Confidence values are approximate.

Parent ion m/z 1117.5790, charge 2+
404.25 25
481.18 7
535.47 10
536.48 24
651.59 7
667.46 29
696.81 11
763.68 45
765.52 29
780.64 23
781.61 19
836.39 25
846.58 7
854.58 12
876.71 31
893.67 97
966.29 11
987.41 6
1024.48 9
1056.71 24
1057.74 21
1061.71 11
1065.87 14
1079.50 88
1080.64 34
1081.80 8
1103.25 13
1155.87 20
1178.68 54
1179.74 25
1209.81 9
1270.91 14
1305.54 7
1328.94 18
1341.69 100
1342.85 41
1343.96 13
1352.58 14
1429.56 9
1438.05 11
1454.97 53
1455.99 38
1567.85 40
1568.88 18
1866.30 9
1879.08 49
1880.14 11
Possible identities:
* [+57.0215]-IGQPTLLLYVDAGAETMTQR: 65%
* anything else: 35%
Observed mass: 2233.143 Da
Ions assigned: 1341.69 y12, 893.67 b8, 1079.50 y10, 1178.68 y11, 1454.97 y13, 1879.08 y17, 763.68 b7-NH3, 1342.85 y12+i, 1567.85 y14, 1455.99 y13+i, 1080.64 y10+i, 876.71 b8-NH3, 765.52 y6, 667.46 b6, 1179.74 y11+i, 404.25 y3, 836.39 y7, 536.48 b5-H2O, 1056.71 b9, 780.64 b7, 1155.87 b10, 1568.88 y14+i, 1270.91 b11, 1880.14 y17+i, 1061.71 y10-H2O, 535.47 y4

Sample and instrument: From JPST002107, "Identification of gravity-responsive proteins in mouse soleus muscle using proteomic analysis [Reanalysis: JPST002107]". The sample originates from Mus musculus. Conditions of this sample: strain: C57BL/6J; material: soleus muscle; treatment: spaceflight. Peptides were produced with trypsin as the protease. These spectra were measured on LTQ Orbitrap Elite. Fragments were measured at unit resolution, so match them within 0.5 m/z.